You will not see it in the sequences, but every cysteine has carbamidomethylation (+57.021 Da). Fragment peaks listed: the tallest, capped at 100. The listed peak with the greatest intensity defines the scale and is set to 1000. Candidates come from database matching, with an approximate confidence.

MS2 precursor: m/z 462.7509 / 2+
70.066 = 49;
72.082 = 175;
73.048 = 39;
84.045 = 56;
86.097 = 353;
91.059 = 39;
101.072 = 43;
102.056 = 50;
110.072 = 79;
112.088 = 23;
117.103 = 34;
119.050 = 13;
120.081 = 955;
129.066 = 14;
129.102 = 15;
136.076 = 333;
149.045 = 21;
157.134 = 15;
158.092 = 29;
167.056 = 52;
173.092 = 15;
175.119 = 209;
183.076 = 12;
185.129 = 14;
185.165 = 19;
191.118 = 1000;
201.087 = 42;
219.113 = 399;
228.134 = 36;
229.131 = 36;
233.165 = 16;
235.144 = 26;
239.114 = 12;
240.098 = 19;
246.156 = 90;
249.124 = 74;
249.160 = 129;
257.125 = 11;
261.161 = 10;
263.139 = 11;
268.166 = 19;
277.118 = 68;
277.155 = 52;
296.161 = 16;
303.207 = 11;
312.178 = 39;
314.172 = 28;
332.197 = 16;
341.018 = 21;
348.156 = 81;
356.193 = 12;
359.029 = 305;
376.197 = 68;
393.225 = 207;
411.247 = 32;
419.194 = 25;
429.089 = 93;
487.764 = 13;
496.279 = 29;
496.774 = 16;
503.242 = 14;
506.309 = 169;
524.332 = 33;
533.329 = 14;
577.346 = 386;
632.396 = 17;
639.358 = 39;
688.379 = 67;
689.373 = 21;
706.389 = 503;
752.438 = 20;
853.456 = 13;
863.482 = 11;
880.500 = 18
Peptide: AFEAIFAR (99%)
Mods: none
Chemical formula: C44H65N11O11
Theoretical neutral mass: 923.4865 Da
Mass error: +0.8 ppm
Matched intensity: 72%
Cleavages seen: 7 of 7
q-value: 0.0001
Protein's organism: Paracoccus denitrificans
Precursor neutral mass: 923.487 Da
Stretches of unproven order: none
Labelled peaks:
- 191.12: a2
- 120.08: imm(F)
- 706.39: y6
- 219.11: b2
- 577.35: y5
- 86.10: imm(L/I)
- 175.12: y1
- 393.23: y3
- 506.31: y4
- 246.16: y2
- 348.16: b3
- 249.12: FE-28 internal
- 376.20: y3-17
- 277.12: FE internal
- 688.38: y6-18
- 84.05: imm(E-18)
- 102.06: imm(E)
- 201.09: EA internal
- 229.13: y2-17
- 158.09: y1-17
- 314.17: EAI internal
- 419.19: b4
- 112.09: imm(R-17)
- 332.20: AIF internal
- 233.17: IF-28 internal
- 296.16: EAI-18 internal
- 173.09: EA-28 internal
- 157.13: AI-28 internal
- 185.13: AI internal
- 853.46: y7
- 183.08: EA-18 internal
- 261.16: IF internal
Probable co-eluting peptide: YLVQQLDLVHR/3 at m/z 461.93, with b2 277.16, y2 312.18, y3 411.25, y4 524.33, y5 639.36, y6 752.44, y7 880.50

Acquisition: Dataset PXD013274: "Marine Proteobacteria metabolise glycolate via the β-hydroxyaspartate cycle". The analysed material came from Paracoccus denitrificans PD1222. Sample conditions: strain: PD1222; material: cells; time: mid-exponential phase; extract: SDS lysate, tryptic peptides (SP3). Proteins were proteolysed with trypsin. Data acquired on Q Exactive.